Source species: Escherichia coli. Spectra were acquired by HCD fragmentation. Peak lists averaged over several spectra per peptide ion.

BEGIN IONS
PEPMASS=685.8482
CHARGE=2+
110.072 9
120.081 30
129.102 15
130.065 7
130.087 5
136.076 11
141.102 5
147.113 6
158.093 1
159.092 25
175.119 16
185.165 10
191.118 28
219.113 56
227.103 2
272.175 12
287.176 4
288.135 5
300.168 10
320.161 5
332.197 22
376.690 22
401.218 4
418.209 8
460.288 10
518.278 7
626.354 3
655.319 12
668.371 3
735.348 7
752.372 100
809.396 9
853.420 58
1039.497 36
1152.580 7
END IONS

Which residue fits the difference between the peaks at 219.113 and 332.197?
Here the gap is 113.084, a match for leucine or isoleucine (L/I) with its residue mass of 113.084.

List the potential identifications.
AFLWTPPYGYR, probability 99%

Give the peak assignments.
175.119 y1+ +R
655.319 y5+
752.372 y6+ +P
376.690 y6++
853.420 y7+ +T
1039.497 y8+ +W
1152.580 y9+ +L
219.113 b2+ +AF
332.197 b3+ +L
518.278 b4+ +W
158.093 y1-NH3+
735.348 y6-NH3+
418.209 y7-H2O++
191.118 a2+
272.175 internal LW-CO
288.135 internal WT
300.168 internal LW
401.218 internal LWT
120.081 imm(F)
136.076 imm(Y)
159.092 imm(W)